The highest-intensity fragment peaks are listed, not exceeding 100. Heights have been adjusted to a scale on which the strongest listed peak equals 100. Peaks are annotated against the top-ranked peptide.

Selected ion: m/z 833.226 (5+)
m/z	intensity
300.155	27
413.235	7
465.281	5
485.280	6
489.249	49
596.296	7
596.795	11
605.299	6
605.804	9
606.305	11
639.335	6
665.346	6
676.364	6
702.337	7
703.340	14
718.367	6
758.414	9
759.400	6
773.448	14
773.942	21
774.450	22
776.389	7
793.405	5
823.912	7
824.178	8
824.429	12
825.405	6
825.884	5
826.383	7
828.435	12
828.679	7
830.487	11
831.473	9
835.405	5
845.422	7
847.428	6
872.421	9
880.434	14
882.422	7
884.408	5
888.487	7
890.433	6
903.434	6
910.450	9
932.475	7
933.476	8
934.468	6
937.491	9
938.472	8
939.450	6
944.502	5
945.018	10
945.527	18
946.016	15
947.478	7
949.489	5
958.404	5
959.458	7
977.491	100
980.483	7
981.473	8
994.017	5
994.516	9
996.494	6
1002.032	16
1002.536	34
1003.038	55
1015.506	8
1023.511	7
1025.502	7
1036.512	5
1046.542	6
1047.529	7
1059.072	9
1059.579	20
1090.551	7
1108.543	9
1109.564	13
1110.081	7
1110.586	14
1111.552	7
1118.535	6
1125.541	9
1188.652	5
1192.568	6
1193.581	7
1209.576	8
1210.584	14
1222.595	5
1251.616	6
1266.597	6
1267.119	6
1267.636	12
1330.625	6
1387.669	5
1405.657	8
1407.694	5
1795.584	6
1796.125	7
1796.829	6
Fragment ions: 665.346 [y5], 793.405 [y6], 880.434 [y7], 977.491 [y8], 489.249 [y8²⁺], 945.018 [y18²⁺], 933.476 [y25³⁺], 300.155 [b3], 413.235 [b4], 1025.502 [b17²⁺], 776.389 [y6-NH3], 823.912 [b14-H2O²⁺], 981.473 [b16-NH3²⁺], 1407.694 [b25-NH3²⁺], 945.527 [y18²⁺+i]
Plausible peptides:
  GEILQIVNREDPNWWQASHVKEGGSAGLIPSQFLEEK: fairly confident, 90%
Calculated monoisotopic mass: 4161.0920 Da
Explained intensity: 27%
Backbone bonds with an ion: 9 of 36
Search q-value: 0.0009
Protein's organism: Homo sapiens
Measured neutral mass: 4161.094 Da
Residues whose order the peaks leave open: G1-I3, Q5-P12, N13-A17, S18-H19, V20-I29, F33-K37

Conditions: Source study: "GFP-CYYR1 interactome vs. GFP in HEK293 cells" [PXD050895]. The sample derives from Homo sapiens. Recorded for this sample: strain: HEK293; material: cell lysate; extract: GFP-Trap affinity pull-down. Digestion enzyme: trypsin. Fragmentation by HCD; spectra measured on Q Exactive HF-X.